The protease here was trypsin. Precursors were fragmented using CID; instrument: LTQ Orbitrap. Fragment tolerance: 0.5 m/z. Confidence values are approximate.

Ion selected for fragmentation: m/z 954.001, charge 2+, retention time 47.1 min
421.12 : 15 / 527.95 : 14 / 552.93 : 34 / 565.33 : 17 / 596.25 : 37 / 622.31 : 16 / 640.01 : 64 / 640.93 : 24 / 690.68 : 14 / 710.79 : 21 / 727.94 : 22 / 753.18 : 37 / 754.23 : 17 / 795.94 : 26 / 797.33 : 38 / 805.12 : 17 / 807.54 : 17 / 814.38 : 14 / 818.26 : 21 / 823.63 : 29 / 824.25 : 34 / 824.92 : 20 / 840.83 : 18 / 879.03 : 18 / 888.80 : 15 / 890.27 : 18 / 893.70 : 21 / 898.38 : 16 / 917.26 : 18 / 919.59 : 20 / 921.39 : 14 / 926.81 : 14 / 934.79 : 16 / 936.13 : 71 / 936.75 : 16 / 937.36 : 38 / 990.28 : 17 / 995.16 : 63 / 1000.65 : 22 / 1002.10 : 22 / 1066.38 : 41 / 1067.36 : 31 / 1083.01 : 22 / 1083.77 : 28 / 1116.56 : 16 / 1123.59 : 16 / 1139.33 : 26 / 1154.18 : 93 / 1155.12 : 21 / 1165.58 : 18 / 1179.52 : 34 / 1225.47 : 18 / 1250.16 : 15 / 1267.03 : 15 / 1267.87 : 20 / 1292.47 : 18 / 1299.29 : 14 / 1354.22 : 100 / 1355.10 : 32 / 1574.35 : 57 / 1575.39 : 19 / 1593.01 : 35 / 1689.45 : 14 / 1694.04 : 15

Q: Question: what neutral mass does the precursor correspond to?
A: A neutral mass of 1905.987 Da follows from (m/z − 1.00728) × 2.

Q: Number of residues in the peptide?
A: It contains 18 residues.

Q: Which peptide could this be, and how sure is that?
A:
#1 NVTDNALLLEAISGYDAK [0.99]

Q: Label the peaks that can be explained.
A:
y5	552.93
y6	640.01
y7	753.18
y8	824.25
y10	1066.38
y11	1179.52
y12	1292.47
y15^2	797.33
b7	727.94
y6 M+1	640.93
y7 M+1	754.23
y10 M+1	1067.36

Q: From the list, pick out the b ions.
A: b7.